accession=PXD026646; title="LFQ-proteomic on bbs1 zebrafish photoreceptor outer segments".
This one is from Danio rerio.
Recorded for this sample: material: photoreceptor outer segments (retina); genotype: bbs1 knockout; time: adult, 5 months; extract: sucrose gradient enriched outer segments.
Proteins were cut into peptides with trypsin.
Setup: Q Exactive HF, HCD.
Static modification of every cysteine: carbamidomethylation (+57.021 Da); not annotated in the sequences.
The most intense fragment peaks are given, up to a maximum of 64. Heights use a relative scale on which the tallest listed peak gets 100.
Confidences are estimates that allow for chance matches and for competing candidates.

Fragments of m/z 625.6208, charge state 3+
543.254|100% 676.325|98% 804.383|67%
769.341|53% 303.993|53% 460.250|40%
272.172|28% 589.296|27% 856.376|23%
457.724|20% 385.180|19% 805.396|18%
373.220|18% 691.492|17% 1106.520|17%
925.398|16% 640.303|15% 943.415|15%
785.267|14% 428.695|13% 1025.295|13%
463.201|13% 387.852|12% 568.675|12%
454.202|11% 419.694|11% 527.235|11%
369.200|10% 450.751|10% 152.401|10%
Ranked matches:
1. VRDGDPESSQQSESTPR - 0.99
Modified residues: none; Formula: C73H119N25O33; Calculated monoisotopic mass: 1873.8402 Da; Mass error: +0.2 ppm; Backbone bonds with an ion: 11 of 16; From protein: Caveolae-associated protein 2a isoform X1 (cavin2a, A0AC58GDR8); Taxon: Danio rerio; Order not shown by the fragments: V1-D5, P16-R17
Annotation: y2 272.172, y3 373.220, b7(2+) 385.180, b8-H2O(2+) 419.694, b8(2+) 428.695, y8-H2O(2+) 457.724, y4 460.250, b9-H2O(2+) 463.201, b10-H2O(2+) 527.235, b5 543.254, y5 589.296, b6 640.303, y6 676.325, b7 769.341, y7 804.383, b8 856.376, b9-H2O 925.398, b9 943.415, y10 1106.520